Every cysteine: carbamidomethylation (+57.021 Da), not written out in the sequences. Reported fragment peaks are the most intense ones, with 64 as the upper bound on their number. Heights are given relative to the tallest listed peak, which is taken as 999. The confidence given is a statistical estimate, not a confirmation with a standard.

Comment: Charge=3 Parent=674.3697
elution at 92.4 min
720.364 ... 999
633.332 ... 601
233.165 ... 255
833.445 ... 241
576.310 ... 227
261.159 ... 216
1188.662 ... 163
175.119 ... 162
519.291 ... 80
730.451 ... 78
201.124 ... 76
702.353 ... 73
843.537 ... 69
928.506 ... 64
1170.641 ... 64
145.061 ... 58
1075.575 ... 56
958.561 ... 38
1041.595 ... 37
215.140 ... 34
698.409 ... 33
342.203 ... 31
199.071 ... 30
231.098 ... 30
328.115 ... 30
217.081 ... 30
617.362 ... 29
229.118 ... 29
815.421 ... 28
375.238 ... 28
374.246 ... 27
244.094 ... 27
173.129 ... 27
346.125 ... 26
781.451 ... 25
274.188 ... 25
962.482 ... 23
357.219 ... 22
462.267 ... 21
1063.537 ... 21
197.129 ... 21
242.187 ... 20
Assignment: LFLKDLIDTEISGGGSTVR
Chance of being right: 0.99
Theoretical neutral mass: 2020.0841 Da | Explained intensity: 93% | Cleavages seen: 16 of 18 | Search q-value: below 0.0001
Annotation: 720.364 is y8+ | 633.332 is y7+ | 233.165 is a2+ | 833.445 is y9+ | 576.310 is y6+ | 261.159 is b2+ | 1188.662 is b10+ | 175.119 is y1+ | 519.291 is y5+ | 730.451 is b6+ | 201.124 is internal-IS | 702.353 is y8-H2O+ | 843.537 is b7+ | 1170.641 is b10-H2O+ | 145.061 is internal-SG | 958.561 is b8+ | 1041.595 is b9-H2O+ | 342.203 is internal-DLI | 199.071 is internal-DT-H2O | 231.098 is internal-TE | 328.115 is internal-DTE-H2O | 217.081 is internal-DT | 617.362 is b5+ | 229.118 is internal-DL | 375.238 is y3+ | 374.246 is b3+ | 173.129 is internal-IS-CO | 346.125 is internal-DTE | 274.188 is y2+ | 962.482 is y10+ | 462.267 is y4+ | 1063.537 is y11+ | 242.187 is internal-LK

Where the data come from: organism=Microbacterium sp. Proteolysis: trypsin. MS/MS acquired on Q Exactive HF.